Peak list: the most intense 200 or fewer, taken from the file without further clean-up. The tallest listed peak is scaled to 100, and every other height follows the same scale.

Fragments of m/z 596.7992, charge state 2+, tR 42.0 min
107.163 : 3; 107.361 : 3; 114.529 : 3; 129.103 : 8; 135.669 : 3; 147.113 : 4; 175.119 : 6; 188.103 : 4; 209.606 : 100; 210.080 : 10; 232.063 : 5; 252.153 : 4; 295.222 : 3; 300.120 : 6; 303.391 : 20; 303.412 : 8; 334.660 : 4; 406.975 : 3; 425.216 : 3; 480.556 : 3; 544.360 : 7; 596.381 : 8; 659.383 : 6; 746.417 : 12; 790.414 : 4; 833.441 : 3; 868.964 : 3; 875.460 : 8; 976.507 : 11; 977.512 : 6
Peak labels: 175.119 y1, 300.120 b3-H2O, 544.360 y4, 659.383 y5, 746.417 y6, 875.460 y7, 976.507 y8, 977.512 y8 iso1
First choice: DTTESDLKQR
Estimated confidence: 99%
PTMs: none; Precursor mass error: +9.0 ppm; Intensity explained: 23%; Bond coverage: 6 of 9; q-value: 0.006; From protein: von Willebrand factor A domain-containing protein 8 (c12.2, M9PHH0); Position in protein: 146-155; Order not fixed by the main ion series: D1-T2, L7-Q9

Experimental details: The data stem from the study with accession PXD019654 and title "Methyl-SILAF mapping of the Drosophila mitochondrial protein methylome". Organism of origin: Drosophila melanogaster. Enzymatic digestion was performed using trypsin. Method used for fragmentation: HCD.